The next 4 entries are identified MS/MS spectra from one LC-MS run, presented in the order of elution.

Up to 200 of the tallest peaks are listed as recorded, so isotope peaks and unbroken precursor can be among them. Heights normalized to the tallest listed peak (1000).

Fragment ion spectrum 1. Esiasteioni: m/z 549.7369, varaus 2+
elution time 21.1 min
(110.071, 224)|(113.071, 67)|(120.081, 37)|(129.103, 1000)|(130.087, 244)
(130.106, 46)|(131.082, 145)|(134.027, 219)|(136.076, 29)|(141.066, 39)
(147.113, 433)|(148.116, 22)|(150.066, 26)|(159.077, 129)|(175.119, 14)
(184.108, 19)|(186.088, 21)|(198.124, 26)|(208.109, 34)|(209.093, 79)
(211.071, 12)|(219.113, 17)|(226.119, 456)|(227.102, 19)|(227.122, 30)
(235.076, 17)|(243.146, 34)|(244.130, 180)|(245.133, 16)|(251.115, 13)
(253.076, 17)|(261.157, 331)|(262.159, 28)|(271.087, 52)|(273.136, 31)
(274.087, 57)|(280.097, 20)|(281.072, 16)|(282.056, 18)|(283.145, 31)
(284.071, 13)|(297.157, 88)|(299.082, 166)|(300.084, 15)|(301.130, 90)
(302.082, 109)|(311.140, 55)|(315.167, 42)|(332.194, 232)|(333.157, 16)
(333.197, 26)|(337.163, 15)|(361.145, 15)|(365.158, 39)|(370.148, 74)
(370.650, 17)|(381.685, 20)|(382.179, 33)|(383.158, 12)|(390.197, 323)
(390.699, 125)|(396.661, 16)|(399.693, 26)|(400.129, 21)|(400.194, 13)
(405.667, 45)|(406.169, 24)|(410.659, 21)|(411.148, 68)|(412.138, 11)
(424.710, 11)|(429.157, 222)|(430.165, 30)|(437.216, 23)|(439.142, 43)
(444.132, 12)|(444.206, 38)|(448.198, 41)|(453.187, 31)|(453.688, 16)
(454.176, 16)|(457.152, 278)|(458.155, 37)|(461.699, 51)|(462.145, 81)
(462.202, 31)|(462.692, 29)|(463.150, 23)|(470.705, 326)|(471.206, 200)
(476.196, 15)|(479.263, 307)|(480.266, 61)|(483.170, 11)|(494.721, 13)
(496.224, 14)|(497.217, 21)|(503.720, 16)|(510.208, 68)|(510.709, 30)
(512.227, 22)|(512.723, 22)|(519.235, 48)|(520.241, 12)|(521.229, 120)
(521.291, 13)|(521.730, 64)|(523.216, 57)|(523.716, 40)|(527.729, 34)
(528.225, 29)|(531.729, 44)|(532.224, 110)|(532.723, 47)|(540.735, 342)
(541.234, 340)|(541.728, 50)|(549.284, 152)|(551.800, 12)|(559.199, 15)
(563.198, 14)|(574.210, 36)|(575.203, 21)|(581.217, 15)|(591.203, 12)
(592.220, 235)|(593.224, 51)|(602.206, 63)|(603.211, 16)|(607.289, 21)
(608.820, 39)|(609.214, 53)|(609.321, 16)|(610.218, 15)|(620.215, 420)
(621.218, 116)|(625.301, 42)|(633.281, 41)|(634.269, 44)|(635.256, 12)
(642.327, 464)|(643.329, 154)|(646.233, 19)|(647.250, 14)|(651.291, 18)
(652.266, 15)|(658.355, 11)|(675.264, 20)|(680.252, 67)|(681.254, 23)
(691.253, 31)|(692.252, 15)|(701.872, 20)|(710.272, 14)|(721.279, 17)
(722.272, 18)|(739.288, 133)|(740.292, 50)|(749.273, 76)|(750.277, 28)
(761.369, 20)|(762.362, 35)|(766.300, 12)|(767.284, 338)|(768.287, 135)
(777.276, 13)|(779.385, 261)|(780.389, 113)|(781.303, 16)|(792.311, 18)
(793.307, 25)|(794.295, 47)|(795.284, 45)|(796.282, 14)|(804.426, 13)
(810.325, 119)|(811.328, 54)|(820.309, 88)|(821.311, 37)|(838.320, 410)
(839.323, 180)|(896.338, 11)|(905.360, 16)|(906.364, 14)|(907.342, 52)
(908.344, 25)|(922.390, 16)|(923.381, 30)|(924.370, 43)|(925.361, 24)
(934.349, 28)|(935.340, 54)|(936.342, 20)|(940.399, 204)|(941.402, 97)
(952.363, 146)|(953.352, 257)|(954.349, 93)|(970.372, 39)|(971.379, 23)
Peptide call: GTC[+58.0055]HYFANK
Confidence: 90%
Precursor neutral mass: 1097.459 Da
Peak annotations:
129.103 y1-H2O
642.327 y5
147.113 y1
620.215 b5
838.320 b7
540.735 precursor-H2O(2+)
541.234 precursor-H2O(2+) iso1
767.284 b6
261.157 y2
470.705 y7(2+)
390.197 y6(2+)
479.263 y4
457.152 b4
779.385 y6
130.087 y1-NH3
592.220 a5
332.194 y3
110.071 immonium H
429.157 a4
940.399 y7
471.206 y7(2+) iso1
839.323 b7 iso1
244.130 y2-NH3
299.082 int. C[+58.0055]H
643.329 y5 iso1
952.363 b8
131.082 a2
768.287 b6 iso1
739.288 a6
159.077 b2
390.699 y6(2+) iso1
521.229 y8(2+)
810.325 a7
621.218 b5 iso1
780.389 y6 iso1
302.082 b3-H2O
941.402 y7 iso1
301.130 int. HY
820.309 b7-H2O
462.145 int. C[+58.0055]HY
749.273 b6-H2O
521.730 y8(2+) iso1
602.206 b5-H2O
480.266 y4 iso1
311.140 int. YF
935.340 b8-NH3
811.328 a7 iso1
609.214 int. C[+58.0055]HYF
271.087 int. C[+58.0055]H-CO
593.224 a5 iso1
740.292 a6 iso1
541.728 precursor-H2O(2+) iso2
519.235 int. HYFA
130.106 y1-H2O iso1
439.142 b4-H2O
924.370 a8
315.167 y3-NH3
625.301 y5-NH3
448.198 int. HYF
141.066 b2-H2O
120.081 immonium F
458.155 b4 iso1
821.311 b7-H2O iso1
762.362 y6-NH3
243.146 y2-H2O
382.179 int. YFA
283.145 int. YF-CO
273.136 int. HY-CO
430.165 a4 iso1
923.381 y7-NH3
136.076 immonium Y
262.159 y2 iso1
750.277 b6-H2O iso1
934.349 b8-H2O
333.197 y3 iso1
925.361 a8 iso1
463.150 int. C[+58.0055]HY iso1
512.723 y8-H2O(2+) iso1
512.227 y8-H2O(2+)
148.116 y1 iso1
186.088 int. AN
400.129 int. TC[+58.0055]H
410.659 b7-H2O(2+)
381.685 y6-NH3(2+)
936.342 b8-NH3 iso1
219.113 int. FA
333.157 int. FAN
245.133 y2-NH3 iso1
603.211 b5-H2O iso1
610.218 int. C[+58.0055]HYF iso1
300.084 int. C[+58.0055]H iso1
496.224 int. YFAN
563.198 int. TC[+58.0055]HY
520.241 int. HYFA iso1

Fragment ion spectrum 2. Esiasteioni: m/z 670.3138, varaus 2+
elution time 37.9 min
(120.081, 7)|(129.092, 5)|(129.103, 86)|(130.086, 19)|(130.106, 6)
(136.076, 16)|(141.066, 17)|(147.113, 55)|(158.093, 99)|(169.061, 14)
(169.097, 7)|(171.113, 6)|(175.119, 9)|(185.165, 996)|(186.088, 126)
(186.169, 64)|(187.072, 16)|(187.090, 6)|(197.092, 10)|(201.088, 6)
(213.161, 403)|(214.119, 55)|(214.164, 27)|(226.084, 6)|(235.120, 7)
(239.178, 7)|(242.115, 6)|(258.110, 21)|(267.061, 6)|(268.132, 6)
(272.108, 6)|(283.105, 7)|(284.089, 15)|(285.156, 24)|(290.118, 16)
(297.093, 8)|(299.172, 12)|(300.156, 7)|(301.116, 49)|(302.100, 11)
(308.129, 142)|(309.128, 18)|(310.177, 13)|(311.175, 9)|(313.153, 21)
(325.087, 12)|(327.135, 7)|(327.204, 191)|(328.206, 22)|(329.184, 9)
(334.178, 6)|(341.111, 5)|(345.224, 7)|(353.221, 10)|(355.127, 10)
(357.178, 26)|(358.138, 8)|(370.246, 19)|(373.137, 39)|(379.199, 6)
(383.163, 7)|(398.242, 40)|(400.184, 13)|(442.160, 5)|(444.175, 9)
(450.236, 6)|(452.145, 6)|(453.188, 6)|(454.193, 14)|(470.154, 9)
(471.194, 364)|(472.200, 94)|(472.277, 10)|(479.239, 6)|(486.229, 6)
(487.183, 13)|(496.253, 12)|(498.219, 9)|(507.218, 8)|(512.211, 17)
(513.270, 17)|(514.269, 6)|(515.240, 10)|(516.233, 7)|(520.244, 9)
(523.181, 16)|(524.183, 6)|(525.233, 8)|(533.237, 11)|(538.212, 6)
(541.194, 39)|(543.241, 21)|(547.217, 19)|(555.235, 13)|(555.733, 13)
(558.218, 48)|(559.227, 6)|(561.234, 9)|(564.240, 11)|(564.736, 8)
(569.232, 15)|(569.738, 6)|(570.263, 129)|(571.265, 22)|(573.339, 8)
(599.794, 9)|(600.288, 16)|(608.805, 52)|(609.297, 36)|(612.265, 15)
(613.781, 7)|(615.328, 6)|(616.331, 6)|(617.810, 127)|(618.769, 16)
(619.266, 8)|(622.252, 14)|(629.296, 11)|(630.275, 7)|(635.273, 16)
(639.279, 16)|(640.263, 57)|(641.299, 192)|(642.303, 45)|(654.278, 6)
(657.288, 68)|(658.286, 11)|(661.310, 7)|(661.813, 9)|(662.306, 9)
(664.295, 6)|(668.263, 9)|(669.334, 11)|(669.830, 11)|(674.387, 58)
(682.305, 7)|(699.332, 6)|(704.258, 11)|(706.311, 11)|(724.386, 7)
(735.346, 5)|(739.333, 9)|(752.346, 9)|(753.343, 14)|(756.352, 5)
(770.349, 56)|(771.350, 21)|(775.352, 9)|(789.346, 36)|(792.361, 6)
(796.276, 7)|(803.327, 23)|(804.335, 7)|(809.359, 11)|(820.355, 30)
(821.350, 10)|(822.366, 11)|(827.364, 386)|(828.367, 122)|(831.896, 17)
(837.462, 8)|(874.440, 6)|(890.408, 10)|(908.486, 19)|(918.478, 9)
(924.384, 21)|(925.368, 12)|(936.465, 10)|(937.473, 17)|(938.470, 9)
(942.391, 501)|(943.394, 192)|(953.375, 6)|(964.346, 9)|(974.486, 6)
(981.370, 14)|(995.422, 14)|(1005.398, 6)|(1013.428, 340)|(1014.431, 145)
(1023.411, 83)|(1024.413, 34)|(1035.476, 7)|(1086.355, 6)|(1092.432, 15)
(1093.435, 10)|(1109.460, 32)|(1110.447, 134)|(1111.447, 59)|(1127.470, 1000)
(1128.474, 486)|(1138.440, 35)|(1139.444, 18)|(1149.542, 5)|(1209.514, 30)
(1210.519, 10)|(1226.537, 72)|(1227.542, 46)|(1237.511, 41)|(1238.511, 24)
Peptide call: LVNADGEAVYC[+58.0055]K
Confidence: 90%
Precursor neutral mass: 1338.613 Da
Peak annotations:
1127.470 y10
185.165 a2
942.391 y8
1128.474 y10 iso1
213.161 b2
827.364 y7
471.194 y3
1013.428 y9
641.299 y5
943.394 y8 iso1
327.204 b3
1014.431 y9 iso1
308.129 y2
1110.447 y10-NH3
570.263 y4
186.088 int. NA
828.367 y7 iso1
158.093 int. NA-CO
472.200 y3 iso1
129.103 y1-H2O
1226.537 y11
186.169 a2 iso1
1111.447 y10-NH3 iso1
147.113 y1
214.119 int. VN
301.116 int. NAD
1227.542 y11 iso1
642.303 y5 iso1
398.242 b4
373.137 int. ADGE
1109.460 y10-H2O
1209.514 y11-NH3
214.164 b2 iso1
357.178 int. GEAV
285.156 int. VNA
571.265 y4 iso1
328.206 b3 iso1
924.384 y8-H2O
258.110 int. GEA
130.086 y1-NH3
370.246 a4
309.128 y2 iso1
513.270 b5
136.076 immonium Y
290.118 y2-H2O
187.072 int. AD
284.089 int. DGE-H2O
753.343 b8-NH3
995.422 y9-H2O
555.733 y10-H2O(2+) iso1
400.184 int. VNAD
310.177 b3-NH3
555.235 y10-H2O(2+)
925.368 y8-NH3
325.087 int. YC[+58.0055]
302.100 int. DGE
564.240 y10(2+)
809.359 y7-H2O
1210.519 y11-NH3 iso1
661.813 precursor-H2O(2+) iso1
662.306 precursor-H2O(2+) iso2
358.138 int. NADG
507.218 y9(2+)
297.093 int. YC[+58.0055]-CO
564.736 y10(2+) iso1
300.156 int. EAV
661.310 precursor-H2O(2+)
682.305 b7-NH3
334.178 int. AVY
171.113 int. AV
201.088 int. EA
453.188 y3-H2O
187.090 int. NA iso1
514.269 b5 iso1
130.106 y1-H2O iso1
699.332 b7

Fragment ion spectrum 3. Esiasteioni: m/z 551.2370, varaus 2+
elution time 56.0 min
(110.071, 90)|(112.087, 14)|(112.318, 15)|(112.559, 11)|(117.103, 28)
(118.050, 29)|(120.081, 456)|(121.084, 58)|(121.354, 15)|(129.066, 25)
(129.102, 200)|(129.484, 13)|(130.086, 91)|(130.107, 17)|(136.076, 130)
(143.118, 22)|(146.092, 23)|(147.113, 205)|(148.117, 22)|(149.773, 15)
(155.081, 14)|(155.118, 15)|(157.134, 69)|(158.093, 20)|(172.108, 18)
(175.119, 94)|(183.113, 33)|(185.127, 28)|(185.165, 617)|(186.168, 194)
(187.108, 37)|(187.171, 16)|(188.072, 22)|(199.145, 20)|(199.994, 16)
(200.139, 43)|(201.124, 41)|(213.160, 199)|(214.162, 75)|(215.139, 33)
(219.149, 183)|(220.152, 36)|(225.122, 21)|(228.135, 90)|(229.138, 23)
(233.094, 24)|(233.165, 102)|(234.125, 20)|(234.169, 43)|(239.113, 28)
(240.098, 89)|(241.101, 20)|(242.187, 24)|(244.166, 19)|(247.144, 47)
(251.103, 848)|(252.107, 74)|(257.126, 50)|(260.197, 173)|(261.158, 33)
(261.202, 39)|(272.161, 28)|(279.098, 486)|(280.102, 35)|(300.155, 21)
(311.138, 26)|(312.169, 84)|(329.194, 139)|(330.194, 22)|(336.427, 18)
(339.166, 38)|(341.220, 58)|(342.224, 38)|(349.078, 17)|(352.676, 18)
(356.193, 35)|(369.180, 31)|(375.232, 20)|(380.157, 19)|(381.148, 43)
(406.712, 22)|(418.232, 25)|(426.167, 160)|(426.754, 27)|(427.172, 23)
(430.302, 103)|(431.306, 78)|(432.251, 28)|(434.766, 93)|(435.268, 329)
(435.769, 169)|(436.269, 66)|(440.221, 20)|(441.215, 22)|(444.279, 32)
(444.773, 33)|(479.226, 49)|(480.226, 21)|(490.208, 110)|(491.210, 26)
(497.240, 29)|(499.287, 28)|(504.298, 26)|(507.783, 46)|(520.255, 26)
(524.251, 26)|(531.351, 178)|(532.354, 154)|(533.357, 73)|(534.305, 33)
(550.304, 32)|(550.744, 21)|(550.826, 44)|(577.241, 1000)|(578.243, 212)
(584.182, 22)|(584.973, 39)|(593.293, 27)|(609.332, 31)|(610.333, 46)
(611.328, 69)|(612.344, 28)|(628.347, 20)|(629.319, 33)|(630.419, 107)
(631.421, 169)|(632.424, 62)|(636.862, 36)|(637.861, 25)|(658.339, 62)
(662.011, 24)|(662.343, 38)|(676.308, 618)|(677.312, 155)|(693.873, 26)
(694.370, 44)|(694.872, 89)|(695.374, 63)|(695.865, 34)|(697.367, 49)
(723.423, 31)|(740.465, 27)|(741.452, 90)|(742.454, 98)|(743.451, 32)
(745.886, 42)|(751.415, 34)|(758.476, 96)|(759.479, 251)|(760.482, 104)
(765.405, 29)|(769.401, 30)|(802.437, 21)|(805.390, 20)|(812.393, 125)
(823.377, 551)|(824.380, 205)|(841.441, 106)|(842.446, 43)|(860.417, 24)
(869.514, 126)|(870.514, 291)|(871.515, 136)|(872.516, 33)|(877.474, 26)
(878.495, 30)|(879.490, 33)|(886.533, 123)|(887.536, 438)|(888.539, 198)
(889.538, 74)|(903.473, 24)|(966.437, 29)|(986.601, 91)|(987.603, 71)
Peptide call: DYFVSC[+58.0055]PGR
Confidence: 90%
Precursor neutral mass: 1100.459 Da
Peak annotations:
577.241 y5
251.103 a2
676.308 y6
823.377 y7
279.098 b2
120.081 immonium F
578.243 y5 iso1
824.380 y7 iso1
426.167 b3
677.312 y6 iso1
329.194 y3
136.076 immonium Y
490.208 y4
175.119 y1
312.169 y3-NH3
252.107 a2 iso1
121.084 immonium F iso1
280.102 b2 iso1
497.240 int. YFVS
491.210 y4 iso1
427.172 b3 iso1
330.194 y3 iso1
158.093 y1-NH3
112.087 immonium R-NH3
Another precursor seems to contribute: IVQQVTGILK (2+), giving y1 147.113, b2 213.160, y2 260.197, b3 341.220, y4 430.302, y5 531.351, y6 630.419, y7 758.476, y8 886.533

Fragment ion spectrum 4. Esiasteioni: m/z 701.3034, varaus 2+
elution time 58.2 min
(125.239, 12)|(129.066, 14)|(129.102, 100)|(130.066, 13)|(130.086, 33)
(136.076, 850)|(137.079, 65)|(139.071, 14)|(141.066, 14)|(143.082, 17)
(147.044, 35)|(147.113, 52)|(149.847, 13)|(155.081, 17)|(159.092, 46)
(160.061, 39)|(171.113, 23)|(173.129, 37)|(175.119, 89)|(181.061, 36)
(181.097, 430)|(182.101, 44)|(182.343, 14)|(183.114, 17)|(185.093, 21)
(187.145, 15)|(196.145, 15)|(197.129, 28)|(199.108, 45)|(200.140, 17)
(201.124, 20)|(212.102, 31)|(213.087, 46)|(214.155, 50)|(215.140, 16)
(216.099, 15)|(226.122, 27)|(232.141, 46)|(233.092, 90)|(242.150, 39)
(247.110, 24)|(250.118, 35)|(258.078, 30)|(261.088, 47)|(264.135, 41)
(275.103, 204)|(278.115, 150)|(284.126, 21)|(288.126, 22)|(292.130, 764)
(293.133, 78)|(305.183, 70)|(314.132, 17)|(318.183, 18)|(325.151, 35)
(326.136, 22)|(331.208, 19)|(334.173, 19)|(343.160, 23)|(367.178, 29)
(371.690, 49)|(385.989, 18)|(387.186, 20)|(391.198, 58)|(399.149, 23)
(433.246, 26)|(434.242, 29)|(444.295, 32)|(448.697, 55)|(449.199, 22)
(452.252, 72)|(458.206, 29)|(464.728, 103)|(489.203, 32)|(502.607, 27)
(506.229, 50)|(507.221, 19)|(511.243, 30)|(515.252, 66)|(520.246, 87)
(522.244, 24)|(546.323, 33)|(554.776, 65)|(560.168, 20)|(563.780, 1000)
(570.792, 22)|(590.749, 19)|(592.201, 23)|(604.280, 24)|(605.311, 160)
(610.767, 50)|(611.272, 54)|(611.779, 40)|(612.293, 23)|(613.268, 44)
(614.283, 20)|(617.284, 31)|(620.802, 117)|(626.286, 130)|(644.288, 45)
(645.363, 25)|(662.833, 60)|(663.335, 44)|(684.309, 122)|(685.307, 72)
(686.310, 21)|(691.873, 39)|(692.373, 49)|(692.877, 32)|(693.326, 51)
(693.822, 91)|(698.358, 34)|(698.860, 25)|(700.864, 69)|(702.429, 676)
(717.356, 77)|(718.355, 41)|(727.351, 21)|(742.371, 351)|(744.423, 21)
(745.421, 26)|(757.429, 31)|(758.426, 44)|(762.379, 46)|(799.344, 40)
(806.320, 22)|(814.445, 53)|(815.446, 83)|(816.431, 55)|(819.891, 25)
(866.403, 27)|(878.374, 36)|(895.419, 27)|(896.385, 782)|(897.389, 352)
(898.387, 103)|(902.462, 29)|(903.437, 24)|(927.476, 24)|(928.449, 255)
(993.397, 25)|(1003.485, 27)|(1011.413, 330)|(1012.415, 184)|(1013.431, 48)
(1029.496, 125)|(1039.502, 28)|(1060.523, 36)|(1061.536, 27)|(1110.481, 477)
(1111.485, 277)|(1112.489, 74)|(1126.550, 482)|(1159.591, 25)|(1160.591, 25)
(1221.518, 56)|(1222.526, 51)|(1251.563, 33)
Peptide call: YQVDPDAC[+58.0055]FSAK
Confidence: 90%
Precursor neutral mass: 1400.592 Da
Peak annotations:
136.076 immonium Y
896.385 y8
292.130 b2
1110.481 y10
897.389 y8 iso1
1011.413 y9
1111.485 y10 iso1
275.103 b2-NH3
1012.415 y9 iso1
684.309 y6
898.387 y8 iso2
129.102 y1-H2O
293.133 b2 iso1
1112.489 y10 iso2
685.307 y6 iso1
452.252 y4
305.183 y3
137.079 immonium Y iso1
391.198 b3
1221.518 y11-NH3
448.697 y8(2+)
611.272 y11-H2O(2+) iso1
147.113 y1
1222.526 y11-NH3 iso1
506.229 b4
610.767 y11-H2O(2+)
1013.431 y9 iso2
213.087 int. DP
613.268 y5
264.135 a2
611.779 y11-H2O(2+) iso2
878.374 y8-H2O
130.086 y1-NH3
489.203 b4-NH3
434.242 y4-H2O
993.397 y9-H2O
592.201 int. PDAC[+58.0055]F
343.160 int. QVD
399.149 int. DPDA
449.199 y8(2+) iso1
284.126 int. PDA
185.093 int. DP-CO
686.310 y6 iso2
201.124 y2-NH3
200.140 y2-H2O

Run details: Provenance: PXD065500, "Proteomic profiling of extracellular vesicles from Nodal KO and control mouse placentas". Organism of origin: Mus musculus. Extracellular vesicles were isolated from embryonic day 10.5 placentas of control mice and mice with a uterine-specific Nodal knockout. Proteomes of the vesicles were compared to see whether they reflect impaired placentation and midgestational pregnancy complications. Conditions of this sample: material: placental extracellular vesicles; time: embryonic day 10.5; extract: size exclusion chromatography EVs, gel band. Digested with trypsin. Instrument = Orbitrap Fusion.